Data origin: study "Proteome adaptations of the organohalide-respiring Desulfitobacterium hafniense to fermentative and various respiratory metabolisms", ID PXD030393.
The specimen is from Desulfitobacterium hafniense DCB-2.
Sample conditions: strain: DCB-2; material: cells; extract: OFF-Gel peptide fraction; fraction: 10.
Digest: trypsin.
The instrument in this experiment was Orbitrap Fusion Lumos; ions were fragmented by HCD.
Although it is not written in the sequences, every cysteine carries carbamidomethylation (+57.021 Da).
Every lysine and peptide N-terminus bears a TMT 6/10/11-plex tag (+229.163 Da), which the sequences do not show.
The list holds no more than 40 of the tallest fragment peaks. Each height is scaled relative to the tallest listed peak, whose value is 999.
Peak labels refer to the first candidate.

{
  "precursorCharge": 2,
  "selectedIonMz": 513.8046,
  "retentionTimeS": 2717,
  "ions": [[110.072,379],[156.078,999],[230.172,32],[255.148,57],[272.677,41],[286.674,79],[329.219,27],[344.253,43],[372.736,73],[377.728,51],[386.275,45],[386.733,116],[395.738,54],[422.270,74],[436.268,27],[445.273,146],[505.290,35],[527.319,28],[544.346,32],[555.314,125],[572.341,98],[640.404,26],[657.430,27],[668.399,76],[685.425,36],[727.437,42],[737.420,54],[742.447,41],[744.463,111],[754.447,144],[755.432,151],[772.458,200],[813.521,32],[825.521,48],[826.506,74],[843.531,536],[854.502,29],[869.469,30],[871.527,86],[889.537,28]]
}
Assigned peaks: 156.078 [y1 +H] | 255.148 [y2 +V] | 386.275 [b1 +R] | 572.341 [b3 +GE] | 685.425 [b4 +I] | 772.458 [b5 +S] | 386.733 [b5^2+] | 871.527 [b6 +V] | 436.268 [b6^2+] | 555.314 [b3-17] | 668.399 [b4-17] | 754.447 [b5-18] | 755.432 [b5-17] | 377.728 [b5-18^2+] | 854.502 [b6-17] | 544.346 [a3] | 657.430 [a4] | 744.463 [a5] | 843.531 [a6] | 505.290 [prec-17^2+] | 110.072 [imm. H] | 230.172 [whole tag]
Interpretation: RGEISVH
Confidence: 98%
Formula: C41[13C]4H76N13[15N]O13; Monoisotopic mass: 1025.5821 Da; Intensity explained: 78%; Source protein: Lysine--tRNA ligase (lysS, B8FZE8); Protein positions: 115-121; Organism: Desulfitobacterium hafniense; Cleavage: one end was not made by the enzyme